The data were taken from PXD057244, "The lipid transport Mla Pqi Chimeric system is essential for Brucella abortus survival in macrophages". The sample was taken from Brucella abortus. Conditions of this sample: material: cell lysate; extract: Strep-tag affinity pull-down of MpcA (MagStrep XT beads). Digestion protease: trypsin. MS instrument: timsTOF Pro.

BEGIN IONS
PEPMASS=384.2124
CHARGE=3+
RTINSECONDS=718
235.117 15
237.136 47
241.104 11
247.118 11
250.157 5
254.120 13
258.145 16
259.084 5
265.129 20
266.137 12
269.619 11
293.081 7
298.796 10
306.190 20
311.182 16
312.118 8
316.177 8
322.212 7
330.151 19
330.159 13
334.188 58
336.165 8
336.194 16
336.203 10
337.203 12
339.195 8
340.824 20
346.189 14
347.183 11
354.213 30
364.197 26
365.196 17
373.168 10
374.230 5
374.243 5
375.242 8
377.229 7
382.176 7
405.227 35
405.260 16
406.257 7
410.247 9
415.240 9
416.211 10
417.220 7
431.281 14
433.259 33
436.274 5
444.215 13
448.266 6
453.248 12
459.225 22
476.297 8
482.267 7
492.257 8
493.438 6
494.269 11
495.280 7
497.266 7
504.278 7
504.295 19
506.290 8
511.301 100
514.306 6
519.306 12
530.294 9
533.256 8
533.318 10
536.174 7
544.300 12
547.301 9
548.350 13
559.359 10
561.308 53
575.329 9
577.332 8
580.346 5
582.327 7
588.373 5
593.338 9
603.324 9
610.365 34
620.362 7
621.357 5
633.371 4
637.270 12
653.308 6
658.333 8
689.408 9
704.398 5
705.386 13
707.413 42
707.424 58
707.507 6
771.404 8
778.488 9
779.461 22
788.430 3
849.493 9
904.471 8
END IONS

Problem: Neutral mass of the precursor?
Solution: 1149.615 Da. Working: subtract the proton mass 1.00728 from the m/z, then multiply by 3.

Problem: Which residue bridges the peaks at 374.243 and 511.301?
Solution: A difference of 137.058 is observed; it matches histidine (H), residue mass 137.059.

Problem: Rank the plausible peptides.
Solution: TEAAAPVHVQK - confident

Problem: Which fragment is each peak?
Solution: {"y3": 374.243, "y4": 511.301, "y5": 610.365, "y6": 707.424, "y6^2": 354.213, "y8": 849.493, "b4": 373.168, "b5": 444.215, "y2-17": 258.145, "y4-17": 494.269, "y5-17": 593.338, "a5": 416.211, "int(PVH)": 334.188, "int(VHV)": 336.203, "int(HVQ)": 365.196, "int(APVH)": 405.227, "int(PVHV)": 433.259}